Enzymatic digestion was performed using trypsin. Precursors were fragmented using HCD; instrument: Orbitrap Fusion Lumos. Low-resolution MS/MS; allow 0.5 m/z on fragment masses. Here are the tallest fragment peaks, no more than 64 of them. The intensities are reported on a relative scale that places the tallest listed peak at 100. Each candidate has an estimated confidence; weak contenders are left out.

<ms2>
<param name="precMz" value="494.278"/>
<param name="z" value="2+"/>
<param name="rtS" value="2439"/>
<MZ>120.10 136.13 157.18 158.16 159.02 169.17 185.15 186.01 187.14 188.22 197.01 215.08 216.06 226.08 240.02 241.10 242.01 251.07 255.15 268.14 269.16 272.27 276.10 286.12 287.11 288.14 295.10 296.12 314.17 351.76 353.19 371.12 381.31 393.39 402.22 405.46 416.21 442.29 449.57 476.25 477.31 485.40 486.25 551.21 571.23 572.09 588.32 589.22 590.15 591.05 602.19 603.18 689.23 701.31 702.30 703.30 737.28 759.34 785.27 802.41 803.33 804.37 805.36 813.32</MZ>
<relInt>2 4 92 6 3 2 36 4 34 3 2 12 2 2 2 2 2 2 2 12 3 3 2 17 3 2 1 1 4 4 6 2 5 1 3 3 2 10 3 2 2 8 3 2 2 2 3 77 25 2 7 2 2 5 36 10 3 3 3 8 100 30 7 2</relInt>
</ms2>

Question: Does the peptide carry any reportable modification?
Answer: Yes. Modification list: a heavy SILAC label on R8.

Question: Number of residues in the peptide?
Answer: It has 8 residues.

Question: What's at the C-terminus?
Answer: The residue is arginine (R).

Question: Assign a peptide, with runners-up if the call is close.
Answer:
1. AITIFQER[Label:13C(6)15N(4)] | 99%

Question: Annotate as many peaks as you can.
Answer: Imm-F at 120.10 | a2+ at 157.18 | y1+ or b2+ at 185.15 | b3-H2O+ at 268.14 | b3+ at 286.12 | y2+ at 314.17 | y5++ at 351.76 | b4-H2O+ at 381.31 | y3+ at 442.29 | parent-H2O++ at 485.40 | y4-H2O+ at 571.23 | y4+ at 589.22 | y4+ 13C at 590.15 | y5+ at 702.30 | y5+ 13C at 703.30 | y6+ at 803.33 | y6+ 13C at 804.37

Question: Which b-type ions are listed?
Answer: b3.

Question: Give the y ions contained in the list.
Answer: y2, y3, y4, y5 and y6.

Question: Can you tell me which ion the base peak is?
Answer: The signal at m/z 803.33 is annotated y6+: the last 6 residues (TIFQER), charge 1+.